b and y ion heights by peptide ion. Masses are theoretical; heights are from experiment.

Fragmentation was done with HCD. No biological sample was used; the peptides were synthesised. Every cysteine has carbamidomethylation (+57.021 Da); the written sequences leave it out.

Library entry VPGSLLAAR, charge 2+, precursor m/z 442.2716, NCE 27
175.119 [105](y1) 197.128 [412](b2) 246.156 [57](y2) 254.150 [58](b3) 272.184 [11](y5(2+))
317.193 [245](y3) 341.182 [72](b4) 344.211 [8](y7(2+)) 392.737 [9999](y8(2+)) 430.277 [430](y4)
454.266 [53](b5) 543.361 [213](y5) 567.350 [24](b6) 630.393 [252](y6) 687.415 [1207](y7)
784.468 [562](y8)

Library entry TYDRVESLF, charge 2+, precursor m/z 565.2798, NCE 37
166.086 [9999](y1) 265.118 [765](b2) 268.627 [92](b4(2+)) 279.170 [903](y2) 318.161 [79](b5(2+))
380.145 [304](b3) 382.682 [370](b6(2+)) 426.198 [134](b7(2+)) 536.246 [2389](b4) 635.315 [1023](b5)
750.414 [405](y6) 764.357 [5912](b6) 851.389 [9687](b7) 865.441 [3217](y7) 964.473 [2057](b8)
1028.505 [712](y8)

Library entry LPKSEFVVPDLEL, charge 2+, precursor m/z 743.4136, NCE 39
132.102 [3442](y1) 211.144 [1681](b2) 261.145 [1148](y2) 339.239 [2068](b3) 374.229 [713](y3)
401.229 [402](b7(2+)) 426.271 [1118](b4) 489.255 [171](y4) 555.314 [1875](b5) 586.308 [2968](y5)
685.377 [402](y6) 702.382 [4104](b6) 784.445 [271](y7) 801.451 [9999](b7) 900.519 [7914](b8)
1112.599 [1965](b10) 1225.683 [287](b11)

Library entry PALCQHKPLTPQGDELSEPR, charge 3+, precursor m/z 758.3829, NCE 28
169.097 [2053](b2) 175.119 [240](y1) 272.172 [5239](y2) 282.181 [900](b3) 401.214 [173](y3)
418.216 [637](b7(2+)) 442.212 [543](b4) 466.742 [360](b8(2+)) 488.246 [817](y4) 515.744 [259](y9(2+))
523.284 [1219](b9(2+)) 564.270 [9999](y10(2+)) 570.270 [523](b5) 573.808 [5917](b10(2+)) 601.330 [733](y5)
614.794 [1350](y11(2+)) 622.334 [329](b11(2+)) 686.364 [1297](b12(2+)) 707.329 [1462](b6) 714.874 [378](b13(2+))
719.862 [1576](y13(2+)) 730.373 [1433](y6) 772.388 [1207](b14(2+)) 783.910 [1055](y14(2+)) 835.424 [2863](b7)
836.909 [438](b15(2+)) 845.400 [649](y7) 852.439 [1217](y15(2+)) 893.451 [373](b16(2+)) 902.421 [3266](y8)
916.469 [436](y16(2+)) 996.484 [1299](y17(2+)) 1001.489 [2160](b18(2+)) 1030.480 [1124](y9) 1045.561 [733](b9)
1053.026 [579](y18(2+)) 1088.544 [460](y19(2+)) 1127.533 [6064](y10) 1146.609 [2263](b10) 1228.580 [768](y11)
1438.717 [850](y13)